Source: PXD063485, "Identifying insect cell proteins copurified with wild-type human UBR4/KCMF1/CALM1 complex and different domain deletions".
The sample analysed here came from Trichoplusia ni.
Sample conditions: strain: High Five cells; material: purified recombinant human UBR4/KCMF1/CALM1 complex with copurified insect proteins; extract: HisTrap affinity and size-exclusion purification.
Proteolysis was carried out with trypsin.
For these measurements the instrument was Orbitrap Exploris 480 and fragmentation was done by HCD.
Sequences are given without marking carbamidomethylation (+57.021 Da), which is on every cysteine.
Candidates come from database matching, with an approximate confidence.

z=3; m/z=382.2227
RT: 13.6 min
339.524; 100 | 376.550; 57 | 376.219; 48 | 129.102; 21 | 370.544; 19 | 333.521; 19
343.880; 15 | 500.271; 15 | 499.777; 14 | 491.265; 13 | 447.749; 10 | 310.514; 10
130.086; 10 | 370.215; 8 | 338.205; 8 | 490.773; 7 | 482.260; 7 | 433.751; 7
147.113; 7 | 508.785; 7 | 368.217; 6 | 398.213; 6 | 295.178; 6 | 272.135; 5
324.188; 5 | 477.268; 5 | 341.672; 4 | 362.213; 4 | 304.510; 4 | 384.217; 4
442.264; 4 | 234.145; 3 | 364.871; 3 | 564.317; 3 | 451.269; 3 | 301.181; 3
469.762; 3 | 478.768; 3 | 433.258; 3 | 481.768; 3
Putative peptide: DRRDRLVSK - 90%
Modifications: none
Elemental formula: C46H85N19O15
Theoretical neutral mass: 1143.6473 Da
Mass error: -0.9 ppm
Protein match: Xaa-Pro aminopeptidase 3 (LOC113494580, A0A7E5VKQ5)
Position in protein: 78-86
Organism: Trichoplusia ni
Fragment annotation: 376.550: parent-NH3+++ | 376.219: parent-H2O+++ | 129.102: y1-H2O | 343.880: y8+++ | 499.777: b8++ | 491.265: b8-NH3++ | 447.749: b7-NH3++ | 130.086: y1-NH3 | 490.773: b8-H2O++ | 147.113: y1 | 398.213: b6-NH3++ | 272.135: b2 | 341.672: b5-NH3++ | 234.145: y2